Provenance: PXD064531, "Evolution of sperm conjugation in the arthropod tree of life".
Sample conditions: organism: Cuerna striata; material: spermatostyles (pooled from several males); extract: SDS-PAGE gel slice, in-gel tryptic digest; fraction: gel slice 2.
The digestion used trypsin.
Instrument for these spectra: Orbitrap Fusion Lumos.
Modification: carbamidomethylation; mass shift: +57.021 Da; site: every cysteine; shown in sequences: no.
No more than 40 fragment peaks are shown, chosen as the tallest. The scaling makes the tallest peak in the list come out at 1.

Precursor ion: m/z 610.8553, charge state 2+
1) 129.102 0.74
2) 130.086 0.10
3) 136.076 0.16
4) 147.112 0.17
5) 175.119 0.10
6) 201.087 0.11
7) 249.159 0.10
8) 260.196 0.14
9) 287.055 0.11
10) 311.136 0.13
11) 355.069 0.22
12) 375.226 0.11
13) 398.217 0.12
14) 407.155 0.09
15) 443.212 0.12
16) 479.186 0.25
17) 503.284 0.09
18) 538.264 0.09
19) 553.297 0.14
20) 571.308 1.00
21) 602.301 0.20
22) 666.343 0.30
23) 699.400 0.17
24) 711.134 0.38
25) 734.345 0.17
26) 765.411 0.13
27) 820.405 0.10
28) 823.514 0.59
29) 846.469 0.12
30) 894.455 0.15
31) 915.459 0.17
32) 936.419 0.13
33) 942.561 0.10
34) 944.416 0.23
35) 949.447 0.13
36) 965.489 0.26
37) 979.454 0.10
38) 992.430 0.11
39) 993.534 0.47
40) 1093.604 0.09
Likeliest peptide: KVFFKPPTEK
Certainty: almost certain
PTMs: none; Molecular formula: C60H93N13O14; Matched intensity: 36%; Source protein: Cytochrome c domain-containing protein (g.21650, A0A1B6GMI2); Measured neutral mass: 1219.696 Da
Fragment matches: {"129.102": "y1-H2O", "130.086": "y1-NH3", "147.112": "y1", "553.297": "y5-H2O", "571.308": "y5", "699.400": "y6", "846.469": "y7", "993.534": "y8"}
Another precursor seems to contribute: QQAEVYQDLK (2+, m/z 611.31): y2 260.196, y3 375.226, y4 503.284, y5 666.343, y6 765.411, y7 894.455, y8 965.489